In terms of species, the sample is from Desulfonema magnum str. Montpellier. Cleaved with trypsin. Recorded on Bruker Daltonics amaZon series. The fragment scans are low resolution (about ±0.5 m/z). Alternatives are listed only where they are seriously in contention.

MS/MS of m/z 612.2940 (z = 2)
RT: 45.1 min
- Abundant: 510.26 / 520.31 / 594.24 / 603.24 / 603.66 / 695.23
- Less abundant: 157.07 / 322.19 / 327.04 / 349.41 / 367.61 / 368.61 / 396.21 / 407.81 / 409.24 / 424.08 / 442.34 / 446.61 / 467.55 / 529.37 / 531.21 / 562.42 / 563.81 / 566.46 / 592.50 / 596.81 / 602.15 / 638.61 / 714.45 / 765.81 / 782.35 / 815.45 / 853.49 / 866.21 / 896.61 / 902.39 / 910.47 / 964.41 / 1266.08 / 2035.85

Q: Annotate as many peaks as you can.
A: 322.19 y2, 409.24 y3, 510.26 y4, 638.61 y5, 695.23 y6, 782.35 y7, 853.49 y8, 910.47 y9, 520.31 y10++, 442.34 b5, 529.37 b6, 714.45 b8, 815.45 b9, 902.39 b10, 424.08 b5-H2O, 603.24 precursor-H2O++

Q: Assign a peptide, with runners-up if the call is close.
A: AIEGASGQTSFR - almost certain

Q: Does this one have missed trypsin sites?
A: No site was missed.